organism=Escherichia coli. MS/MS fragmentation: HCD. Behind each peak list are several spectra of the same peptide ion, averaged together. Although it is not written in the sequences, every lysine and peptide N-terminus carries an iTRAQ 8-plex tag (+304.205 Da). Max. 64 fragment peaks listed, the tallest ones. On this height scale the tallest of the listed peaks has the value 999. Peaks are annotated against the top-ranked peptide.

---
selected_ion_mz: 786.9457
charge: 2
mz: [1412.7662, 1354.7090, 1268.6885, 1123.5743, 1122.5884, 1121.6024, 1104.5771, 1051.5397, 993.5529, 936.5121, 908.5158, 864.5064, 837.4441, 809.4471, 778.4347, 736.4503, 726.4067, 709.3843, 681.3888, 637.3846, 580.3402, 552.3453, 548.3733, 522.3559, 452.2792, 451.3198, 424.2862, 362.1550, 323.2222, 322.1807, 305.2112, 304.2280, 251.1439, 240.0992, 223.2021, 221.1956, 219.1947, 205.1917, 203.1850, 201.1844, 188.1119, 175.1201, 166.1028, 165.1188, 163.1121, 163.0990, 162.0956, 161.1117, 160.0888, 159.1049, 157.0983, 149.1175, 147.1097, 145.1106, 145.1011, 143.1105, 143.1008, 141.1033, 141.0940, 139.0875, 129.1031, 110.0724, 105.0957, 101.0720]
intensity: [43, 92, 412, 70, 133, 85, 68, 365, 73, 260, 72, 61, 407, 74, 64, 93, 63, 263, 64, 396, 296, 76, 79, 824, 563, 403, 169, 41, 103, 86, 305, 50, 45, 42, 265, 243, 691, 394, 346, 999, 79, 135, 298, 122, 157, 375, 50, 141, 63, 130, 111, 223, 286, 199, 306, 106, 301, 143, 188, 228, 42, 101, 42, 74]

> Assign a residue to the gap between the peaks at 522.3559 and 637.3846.
That is a gap of 115.0287, so it matches asparagine (N) with deamidation (residue mass 115.0269).

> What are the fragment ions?
y1 451.32; y2 522.36; y3 637.38; y4 736.45; y5 864.51; y6 993.55; y7 1121.60; b1 452.28; b2 580.34; b3 709.38; b4 837.44; b5 936.51; b6 1051.54; b7-H2O 1104.58; a1 424.29; a2 552.35; a3 681.39; a4 809.45; a5 908.52; precursor-NH3(2+) 778.43; immonium Q 101.07; tag ion 305.21

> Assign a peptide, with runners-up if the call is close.
FQEQVN[Deamidated]AK [0.99]

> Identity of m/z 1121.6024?
That's y7 at m/z 1121.6024, in other words the last 7 residues (QEQVNAK), charge 1+.

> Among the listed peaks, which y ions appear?
y1, y2, y3, y4, y5, y6 and y7.

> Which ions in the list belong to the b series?
b1, b2, b3, b4, b5 and b6.

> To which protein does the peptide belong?
Lysine--tRNA ligase, heat inducible (lysU, P0A8N5), residues 440 to 447.